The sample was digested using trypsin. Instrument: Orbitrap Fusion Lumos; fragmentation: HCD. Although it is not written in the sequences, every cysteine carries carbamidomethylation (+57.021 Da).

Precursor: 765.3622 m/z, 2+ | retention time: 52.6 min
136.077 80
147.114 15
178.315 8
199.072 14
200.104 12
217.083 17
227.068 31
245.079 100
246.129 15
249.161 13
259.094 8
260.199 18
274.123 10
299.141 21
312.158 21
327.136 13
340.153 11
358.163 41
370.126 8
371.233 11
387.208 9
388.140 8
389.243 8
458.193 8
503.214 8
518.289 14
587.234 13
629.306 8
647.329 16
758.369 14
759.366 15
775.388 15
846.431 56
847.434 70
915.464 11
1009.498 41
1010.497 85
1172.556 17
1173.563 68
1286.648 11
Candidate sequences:
1) EDIYYAQEEELK	near certain, 99%
Precursor error: +10.8 ppm
Backbone bonds with an ion: 10 of 11
Fragment ions:
136.077	Imm-Y
147.114	y1
200.104	int. AQ
217.083	a2
227.068	b2-H2O
245.079	b2
259.094	int. EE
260.199	y2
299.141	int. YY-CO
327.136	int. YY
340.153	b3-H2O
358.163	b3
370.126	int. EEE-H2O
371.233	y3-H2O
388.140	int. EEE
389.243	y3
458.193	int. AQEE
503.214	b4-H2O
518.289	y4
647.329	y5
758.369	y6-NH3
775.388	y6
846.431	y7
1009.498	y8
1172.556	y9